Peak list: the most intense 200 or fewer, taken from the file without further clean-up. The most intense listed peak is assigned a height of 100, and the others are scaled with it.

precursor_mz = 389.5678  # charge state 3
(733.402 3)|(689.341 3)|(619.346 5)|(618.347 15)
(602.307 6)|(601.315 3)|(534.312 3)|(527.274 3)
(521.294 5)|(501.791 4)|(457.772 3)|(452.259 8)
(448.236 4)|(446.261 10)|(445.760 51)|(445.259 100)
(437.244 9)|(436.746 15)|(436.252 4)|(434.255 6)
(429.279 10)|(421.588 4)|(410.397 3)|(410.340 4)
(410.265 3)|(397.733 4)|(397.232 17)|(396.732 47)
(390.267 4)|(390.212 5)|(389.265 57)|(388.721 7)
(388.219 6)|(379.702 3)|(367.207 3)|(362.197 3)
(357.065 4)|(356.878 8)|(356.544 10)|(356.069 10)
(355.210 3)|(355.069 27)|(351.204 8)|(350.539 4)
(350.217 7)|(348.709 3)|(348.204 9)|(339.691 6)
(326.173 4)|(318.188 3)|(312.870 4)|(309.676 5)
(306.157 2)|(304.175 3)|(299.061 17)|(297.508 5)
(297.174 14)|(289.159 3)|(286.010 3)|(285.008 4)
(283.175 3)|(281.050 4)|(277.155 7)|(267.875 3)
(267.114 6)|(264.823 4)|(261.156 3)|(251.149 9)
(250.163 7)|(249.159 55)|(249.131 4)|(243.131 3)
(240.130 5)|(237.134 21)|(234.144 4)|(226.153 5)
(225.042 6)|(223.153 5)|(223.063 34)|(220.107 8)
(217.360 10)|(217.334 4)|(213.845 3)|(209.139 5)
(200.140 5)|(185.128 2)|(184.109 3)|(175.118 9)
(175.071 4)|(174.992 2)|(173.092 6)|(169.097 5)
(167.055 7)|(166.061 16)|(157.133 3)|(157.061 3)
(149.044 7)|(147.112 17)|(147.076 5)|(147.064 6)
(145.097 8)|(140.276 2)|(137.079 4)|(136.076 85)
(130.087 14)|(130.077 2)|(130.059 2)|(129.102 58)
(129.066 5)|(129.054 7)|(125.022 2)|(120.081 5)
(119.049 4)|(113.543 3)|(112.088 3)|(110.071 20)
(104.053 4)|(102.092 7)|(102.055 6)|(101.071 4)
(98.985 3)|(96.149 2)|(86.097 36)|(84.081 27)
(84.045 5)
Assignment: VHLAKPSSLSK, probability 99%
PTMs: none | Matched intensity: 22% | Order taken from the database: A4-K5, S8-L9
Identified fragments: imm K-NH3 at 84.081, imm L/I at 86.097, imm H at 110.071, y(1)-H2O at 129.102, y(1)-NH3 at 130.087, y(1) at 147.112, a(2) at 209.139, y(2) at 234.144, b(2) at 237.134, y(6)++ at 309.676, b(3) at 350.217, y(10)+++ at 356.544, y(10)+++ isotope at 356.878, y(4) at 434.255, b(10)-H2O++ at 501.791, y(5) at 521.294, y(10)++ at 534.312, y(6)-NH3 at 601.315, y(6) at 618.347, y(6) isotope at 619.346

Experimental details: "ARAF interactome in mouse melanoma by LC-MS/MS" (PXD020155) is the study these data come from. Organism(s): Mus musculus. Experimental condition: strain: NRAS-mutated mouse melanoma cells; material: cultured melanoma cells; medium: HAM F-12 with 10% fetal bovine serum; extract: anti-ARAF immunoprecipitation, on-bead tryptic digest. The enzyme used for digestion was trypsin. Run on Q Exactive HF-X, fragmented with HCD.